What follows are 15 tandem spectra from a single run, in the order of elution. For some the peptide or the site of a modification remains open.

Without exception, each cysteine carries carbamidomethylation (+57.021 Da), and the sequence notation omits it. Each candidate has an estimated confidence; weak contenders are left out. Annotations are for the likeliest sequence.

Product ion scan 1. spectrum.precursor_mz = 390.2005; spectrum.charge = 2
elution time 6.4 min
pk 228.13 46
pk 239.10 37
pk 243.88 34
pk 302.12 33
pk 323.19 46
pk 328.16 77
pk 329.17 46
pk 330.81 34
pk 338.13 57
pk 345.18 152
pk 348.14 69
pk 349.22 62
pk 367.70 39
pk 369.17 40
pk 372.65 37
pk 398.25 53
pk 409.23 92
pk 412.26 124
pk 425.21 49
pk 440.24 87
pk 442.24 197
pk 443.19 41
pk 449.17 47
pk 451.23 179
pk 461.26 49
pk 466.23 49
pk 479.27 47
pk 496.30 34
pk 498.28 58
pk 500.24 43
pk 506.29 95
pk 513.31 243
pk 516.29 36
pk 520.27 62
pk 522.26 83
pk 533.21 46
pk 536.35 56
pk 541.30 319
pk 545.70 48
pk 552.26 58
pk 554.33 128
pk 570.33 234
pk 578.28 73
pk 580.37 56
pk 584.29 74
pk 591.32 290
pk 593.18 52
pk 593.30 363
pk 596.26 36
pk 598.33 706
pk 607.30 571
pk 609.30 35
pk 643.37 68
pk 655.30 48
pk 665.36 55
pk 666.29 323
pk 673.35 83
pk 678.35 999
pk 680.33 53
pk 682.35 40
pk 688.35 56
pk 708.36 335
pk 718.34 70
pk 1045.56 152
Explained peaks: no ion series assigned
What it could be: no confident match

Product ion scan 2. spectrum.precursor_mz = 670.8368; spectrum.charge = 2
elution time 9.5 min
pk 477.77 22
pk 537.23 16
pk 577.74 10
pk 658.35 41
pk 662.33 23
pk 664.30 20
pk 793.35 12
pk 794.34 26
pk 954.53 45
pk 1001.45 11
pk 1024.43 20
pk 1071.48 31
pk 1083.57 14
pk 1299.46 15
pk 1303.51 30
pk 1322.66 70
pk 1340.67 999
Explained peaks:
477.77: y9++
537.23: b5-H2O
658.35: y6
662.33: precursor-NH3++
954.53: y9
1083.57: y10
What it could be: {"EQEPAKPLSDAR": "leaning, 80%"}

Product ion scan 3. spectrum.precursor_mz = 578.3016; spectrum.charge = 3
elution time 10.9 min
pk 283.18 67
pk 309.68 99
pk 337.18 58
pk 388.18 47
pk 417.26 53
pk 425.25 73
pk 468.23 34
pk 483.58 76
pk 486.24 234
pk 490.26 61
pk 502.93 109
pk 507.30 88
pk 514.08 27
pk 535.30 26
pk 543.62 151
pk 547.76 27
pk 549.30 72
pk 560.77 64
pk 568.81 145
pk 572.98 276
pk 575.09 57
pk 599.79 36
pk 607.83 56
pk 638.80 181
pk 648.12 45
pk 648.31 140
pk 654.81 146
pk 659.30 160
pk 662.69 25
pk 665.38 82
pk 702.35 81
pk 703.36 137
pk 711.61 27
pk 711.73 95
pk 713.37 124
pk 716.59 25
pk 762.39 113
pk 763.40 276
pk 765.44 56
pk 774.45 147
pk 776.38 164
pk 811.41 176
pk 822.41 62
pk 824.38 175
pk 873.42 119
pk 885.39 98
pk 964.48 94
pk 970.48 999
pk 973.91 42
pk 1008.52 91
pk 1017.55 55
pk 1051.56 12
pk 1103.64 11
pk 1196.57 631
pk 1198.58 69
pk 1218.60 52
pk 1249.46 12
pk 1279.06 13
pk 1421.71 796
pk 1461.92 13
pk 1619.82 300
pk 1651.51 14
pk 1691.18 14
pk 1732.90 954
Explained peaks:
549.30: internal-PKPEP
607.83: b11++
702.35: y12-H2O++
776.38: y6
873.42: y7
970.48: y8
1196.57: y10
1421.71: y12
1619.82: y14
1732.90: precursor
What it could be: {"LPTPKPEPPKEDEQK": "tentative, 55%"}

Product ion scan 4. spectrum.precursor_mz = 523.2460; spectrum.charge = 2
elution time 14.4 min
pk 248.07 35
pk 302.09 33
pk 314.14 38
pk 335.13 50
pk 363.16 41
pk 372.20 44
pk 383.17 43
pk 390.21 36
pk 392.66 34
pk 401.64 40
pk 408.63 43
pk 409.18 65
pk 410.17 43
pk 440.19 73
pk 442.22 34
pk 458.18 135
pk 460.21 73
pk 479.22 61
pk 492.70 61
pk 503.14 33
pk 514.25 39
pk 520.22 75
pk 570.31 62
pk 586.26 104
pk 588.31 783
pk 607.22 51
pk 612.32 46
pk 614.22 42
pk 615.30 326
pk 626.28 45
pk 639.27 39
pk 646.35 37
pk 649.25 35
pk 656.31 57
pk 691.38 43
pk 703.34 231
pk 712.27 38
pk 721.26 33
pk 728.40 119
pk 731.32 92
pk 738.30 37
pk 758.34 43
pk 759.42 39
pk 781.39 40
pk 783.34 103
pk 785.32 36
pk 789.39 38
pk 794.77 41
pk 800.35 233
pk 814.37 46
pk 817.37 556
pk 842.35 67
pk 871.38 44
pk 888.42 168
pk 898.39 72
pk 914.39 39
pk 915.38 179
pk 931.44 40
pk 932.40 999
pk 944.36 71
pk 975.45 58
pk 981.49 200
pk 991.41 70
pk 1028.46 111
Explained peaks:
372.20: y3-H2O
390.21: y3
458.18: b4
514.25: precursor-H2O++
570.31: y5-H2O
588.31: y5
703.34: y6
800.35: y7-NH3
814.37: a7
817.37: y7
842.35: b7
914.39: y8-H2O
915.38: y8-NH3
932.40: y8
What it could be: {"LDNDPTWGK": "fairly confident, 95%"}
Molecular formula: C46H68N12O16
Calculated mass: 1044.4876 Da
Precursor mass error: -9.7 ppm

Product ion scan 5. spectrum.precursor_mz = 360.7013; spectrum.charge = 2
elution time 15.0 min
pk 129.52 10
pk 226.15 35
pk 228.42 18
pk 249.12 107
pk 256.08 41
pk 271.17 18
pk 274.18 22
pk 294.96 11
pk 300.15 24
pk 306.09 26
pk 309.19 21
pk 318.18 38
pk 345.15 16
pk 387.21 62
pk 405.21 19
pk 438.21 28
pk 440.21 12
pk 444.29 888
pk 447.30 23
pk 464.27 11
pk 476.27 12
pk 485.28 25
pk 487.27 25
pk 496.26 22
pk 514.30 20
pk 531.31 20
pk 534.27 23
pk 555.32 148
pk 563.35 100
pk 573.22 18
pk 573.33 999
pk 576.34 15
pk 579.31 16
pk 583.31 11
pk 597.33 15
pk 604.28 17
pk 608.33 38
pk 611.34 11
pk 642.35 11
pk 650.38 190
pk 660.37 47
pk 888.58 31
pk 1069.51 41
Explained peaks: no ion series assigned
What it could be: unknown

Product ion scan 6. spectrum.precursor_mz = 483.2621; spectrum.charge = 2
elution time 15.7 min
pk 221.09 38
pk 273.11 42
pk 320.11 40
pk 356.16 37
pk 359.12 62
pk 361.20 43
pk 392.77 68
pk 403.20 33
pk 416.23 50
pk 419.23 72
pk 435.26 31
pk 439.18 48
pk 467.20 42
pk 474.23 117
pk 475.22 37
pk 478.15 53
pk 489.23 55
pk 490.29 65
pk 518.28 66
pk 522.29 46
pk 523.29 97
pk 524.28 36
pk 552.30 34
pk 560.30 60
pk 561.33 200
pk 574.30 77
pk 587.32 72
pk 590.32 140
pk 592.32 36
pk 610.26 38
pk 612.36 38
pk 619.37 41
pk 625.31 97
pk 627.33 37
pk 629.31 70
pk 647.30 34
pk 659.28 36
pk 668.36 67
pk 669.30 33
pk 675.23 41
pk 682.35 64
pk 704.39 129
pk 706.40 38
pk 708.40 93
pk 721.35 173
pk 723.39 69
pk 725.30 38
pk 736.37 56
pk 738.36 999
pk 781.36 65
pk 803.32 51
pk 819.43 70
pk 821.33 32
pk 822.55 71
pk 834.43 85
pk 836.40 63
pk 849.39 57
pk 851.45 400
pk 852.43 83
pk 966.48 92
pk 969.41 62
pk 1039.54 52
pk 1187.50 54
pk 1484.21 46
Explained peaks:
361.20: y3
524.28: y4
587.32: b5-H2O
625.31: y5
704.39: b6
721.35: y6-H2O
819.43: b7
834.43: y7-H2O
852.43: y7
What it could be: {"LINTYVDK": "fairly confident, 85%"}
Molecular formula: C44H72N10O14
Calculated mass: 964.5229 Da
Precursor mass error: -13.8 ppm

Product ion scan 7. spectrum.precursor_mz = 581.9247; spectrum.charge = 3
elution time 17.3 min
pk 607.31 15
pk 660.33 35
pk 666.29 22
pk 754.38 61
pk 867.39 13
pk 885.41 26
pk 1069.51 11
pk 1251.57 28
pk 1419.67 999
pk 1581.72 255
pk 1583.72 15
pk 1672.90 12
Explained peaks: no ion series assigned
What it could be: no confident match

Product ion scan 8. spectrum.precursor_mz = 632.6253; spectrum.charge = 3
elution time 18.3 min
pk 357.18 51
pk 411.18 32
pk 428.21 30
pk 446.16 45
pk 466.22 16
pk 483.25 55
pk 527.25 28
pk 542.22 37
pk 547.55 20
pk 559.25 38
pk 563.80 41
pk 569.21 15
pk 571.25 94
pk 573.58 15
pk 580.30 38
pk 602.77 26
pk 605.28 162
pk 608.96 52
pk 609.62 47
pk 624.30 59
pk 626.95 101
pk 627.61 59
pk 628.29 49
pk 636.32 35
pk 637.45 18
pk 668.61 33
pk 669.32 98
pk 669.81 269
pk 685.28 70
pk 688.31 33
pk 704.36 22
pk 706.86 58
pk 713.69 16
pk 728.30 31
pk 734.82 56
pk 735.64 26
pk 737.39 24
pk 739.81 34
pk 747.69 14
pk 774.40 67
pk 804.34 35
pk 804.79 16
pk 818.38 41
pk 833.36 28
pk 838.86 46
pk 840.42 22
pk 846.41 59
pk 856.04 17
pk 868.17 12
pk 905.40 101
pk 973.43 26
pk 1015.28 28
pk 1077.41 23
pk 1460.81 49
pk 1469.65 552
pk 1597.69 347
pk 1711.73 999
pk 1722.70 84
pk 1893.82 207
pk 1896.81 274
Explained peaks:
357.18: y6-NH3++
411.18: b4-NH3
428.21: b4
542.22: b5-NH3
559.25: b5
571.25: y14+++
605.28: y10++
626.95: precursor-NH3+++
734.82: y12++
1597.69: y13
1711.73: y14
What it could be: {"ALNEMQGVYCGNRPMR": "leaning, 75%"}

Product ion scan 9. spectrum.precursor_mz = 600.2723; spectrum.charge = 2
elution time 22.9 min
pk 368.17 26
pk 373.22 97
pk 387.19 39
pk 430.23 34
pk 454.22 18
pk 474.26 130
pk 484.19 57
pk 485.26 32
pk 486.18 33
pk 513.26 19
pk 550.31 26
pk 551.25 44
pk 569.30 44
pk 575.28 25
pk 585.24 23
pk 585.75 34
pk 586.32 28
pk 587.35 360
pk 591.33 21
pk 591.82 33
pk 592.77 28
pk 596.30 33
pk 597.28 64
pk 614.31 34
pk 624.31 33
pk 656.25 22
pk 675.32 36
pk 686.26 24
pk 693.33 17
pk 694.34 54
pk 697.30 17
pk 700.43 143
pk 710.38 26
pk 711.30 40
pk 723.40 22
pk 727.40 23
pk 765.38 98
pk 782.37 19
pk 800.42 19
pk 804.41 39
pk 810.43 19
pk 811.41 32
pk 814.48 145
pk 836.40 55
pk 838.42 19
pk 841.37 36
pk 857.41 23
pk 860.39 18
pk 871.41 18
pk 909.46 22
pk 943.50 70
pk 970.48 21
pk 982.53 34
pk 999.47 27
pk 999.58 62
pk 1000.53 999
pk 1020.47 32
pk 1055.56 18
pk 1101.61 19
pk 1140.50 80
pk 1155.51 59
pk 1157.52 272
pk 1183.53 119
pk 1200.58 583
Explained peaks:
765.38: y6
836.40: y7
999.47: y8
What it could be: {"EAYADEFINK": "tentative, 40%"}
Likely interfering peptide: TVGENLLTPTR, 2+, precursor 600.83. Ions: b4 387.19, y5 587.35, b7 727.40, y7 814.48

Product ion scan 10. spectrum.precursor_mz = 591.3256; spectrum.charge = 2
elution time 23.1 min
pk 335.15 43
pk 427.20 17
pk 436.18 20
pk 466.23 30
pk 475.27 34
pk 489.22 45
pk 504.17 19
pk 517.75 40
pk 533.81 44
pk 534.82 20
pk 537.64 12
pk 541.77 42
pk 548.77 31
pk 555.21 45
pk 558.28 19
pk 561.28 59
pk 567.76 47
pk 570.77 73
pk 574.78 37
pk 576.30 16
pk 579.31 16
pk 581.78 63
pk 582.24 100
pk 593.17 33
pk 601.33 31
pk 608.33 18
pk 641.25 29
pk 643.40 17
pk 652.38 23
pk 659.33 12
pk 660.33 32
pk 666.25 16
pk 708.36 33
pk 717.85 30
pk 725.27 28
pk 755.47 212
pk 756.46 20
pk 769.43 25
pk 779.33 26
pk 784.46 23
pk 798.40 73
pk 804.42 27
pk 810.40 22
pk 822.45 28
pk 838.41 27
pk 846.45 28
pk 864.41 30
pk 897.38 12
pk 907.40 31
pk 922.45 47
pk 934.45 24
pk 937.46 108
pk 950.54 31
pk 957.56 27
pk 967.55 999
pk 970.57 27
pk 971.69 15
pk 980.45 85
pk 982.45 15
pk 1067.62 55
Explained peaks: no ion series assigned
What it could be: no reliable match

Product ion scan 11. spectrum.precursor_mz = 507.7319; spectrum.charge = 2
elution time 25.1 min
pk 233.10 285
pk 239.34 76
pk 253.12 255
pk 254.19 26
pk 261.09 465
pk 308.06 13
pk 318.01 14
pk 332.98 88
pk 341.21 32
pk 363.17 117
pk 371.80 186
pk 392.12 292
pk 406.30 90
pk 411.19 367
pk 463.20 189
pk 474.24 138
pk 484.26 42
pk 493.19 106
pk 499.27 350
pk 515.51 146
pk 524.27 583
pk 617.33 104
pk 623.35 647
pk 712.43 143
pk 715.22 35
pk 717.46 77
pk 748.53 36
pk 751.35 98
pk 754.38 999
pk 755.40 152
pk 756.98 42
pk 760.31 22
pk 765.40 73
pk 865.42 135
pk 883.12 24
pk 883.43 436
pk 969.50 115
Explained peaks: no ion series assigned
What it could be: no reliable match

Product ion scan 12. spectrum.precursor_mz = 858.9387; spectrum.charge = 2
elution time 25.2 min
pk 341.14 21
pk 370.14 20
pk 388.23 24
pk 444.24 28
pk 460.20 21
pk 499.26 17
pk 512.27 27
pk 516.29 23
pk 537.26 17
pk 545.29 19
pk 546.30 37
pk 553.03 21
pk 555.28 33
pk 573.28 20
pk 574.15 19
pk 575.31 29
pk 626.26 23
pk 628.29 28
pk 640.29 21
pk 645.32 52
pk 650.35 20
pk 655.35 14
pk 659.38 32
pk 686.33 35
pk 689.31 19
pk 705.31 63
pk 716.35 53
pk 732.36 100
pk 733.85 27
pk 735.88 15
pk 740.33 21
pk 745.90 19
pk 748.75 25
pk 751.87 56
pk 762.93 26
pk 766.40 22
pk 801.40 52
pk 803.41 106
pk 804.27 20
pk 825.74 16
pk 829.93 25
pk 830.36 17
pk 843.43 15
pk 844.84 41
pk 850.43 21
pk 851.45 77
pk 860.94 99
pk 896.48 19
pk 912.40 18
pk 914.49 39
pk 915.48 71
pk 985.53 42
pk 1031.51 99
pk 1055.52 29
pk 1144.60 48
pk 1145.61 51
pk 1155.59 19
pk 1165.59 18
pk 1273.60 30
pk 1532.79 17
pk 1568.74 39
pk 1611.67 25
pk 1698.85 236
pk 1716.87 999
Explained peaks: no ion series assigned
What it could be: none found

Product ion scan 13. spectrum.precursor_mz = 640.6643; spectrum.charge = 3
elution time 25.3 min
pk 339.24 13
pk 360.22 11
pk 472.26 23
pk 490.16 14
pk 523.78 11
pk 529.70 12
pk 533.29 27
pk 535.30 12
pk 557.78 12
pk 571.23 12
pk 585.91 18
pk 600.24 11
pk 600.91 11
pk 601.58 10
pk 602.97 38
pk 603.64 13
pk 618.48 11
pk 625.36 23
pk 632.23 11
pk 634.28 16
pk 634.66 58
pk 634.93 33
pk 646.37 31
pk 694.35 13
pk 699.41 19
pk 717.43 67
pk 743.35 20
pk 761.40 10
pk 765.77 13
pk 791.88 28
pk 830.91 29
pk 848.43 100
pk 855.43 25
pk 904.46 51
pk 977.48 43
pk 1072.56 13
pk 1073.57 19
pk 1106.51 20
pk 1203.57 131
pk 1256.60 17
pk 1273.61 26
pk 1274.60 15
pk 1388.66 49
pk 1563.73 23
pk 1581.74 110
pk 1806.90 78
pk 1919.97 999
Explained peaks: no ion series assigned
What it could be: not identified

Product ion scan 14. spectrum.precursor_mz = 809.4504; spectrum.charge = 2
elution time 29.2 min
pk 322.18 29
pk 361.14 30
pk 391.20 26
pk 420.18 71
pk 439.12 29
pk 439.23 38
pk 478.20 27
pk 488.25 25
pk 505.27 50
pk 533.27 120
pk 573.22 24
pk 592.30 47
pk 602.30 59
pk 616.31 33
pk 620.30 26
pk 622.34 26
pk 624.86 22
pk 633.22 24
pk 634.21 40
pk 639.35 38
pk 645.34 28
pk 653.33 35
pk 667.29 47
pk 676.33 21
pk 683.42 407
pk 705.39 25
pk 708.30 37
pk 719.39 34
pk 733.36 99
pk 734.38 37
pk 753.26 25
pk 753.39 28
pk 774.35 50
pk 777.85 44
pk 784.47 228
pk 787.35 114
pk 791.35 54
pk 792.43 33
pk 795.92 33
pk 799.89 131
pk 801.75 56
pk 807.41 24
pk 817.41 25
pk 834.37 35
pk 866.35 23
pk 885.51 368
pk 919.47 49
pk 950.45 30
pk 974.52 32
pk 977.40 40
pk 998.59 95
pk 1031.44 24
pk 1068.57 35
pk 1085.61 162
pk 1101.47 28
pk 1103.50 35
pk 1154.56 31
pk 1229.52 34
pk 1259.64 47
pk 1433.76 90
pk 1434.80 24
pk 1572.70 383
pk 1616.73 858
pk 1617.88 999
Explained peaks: no ion series assigned
What it could be: no confident match

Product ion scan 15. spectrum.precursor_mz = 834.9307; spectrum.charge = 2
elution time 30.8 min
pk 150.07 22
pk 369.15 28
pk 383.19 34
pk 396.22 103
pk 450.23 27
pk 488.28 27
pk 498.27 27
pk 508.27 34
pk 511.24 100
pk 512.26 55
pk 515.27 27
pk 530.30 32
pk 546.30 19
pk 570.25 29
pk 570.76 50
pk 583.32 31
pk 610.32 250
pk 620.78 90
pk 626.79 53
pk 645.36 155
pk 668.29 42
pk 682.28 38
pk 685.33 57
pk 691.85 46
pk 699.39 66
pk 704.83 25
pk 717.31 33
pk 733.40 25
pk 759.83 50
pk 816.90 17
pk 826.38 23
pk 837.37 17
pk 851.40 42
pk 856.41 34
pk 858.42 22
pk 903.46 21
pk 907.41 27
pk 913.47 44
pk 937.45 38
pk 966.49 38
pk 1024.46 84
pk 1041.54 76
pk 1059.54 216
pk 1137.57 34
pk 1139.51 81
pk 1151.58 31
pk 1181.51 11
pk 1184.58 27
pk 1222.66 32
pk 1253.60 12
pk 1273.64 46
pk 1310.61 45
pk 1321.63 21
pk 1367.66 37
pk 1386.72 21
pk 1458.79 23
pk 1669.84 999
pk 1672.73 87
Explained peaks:
396.22: b4
511.24: b5
610.32: b6
1041.54: y9-H2O
1059.54: y9
1273.64: y11
1386.72: y12
What it could be: {"NPALDVPPSEQIFNK": "tentative, 45%"}

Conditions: Material from Periconia digitata was analysed. Sample details: strain: Y3 (CNCM I-4278); material: mycelium. The proteins were cleaved with trypsin. Measured on timsTOF Pro.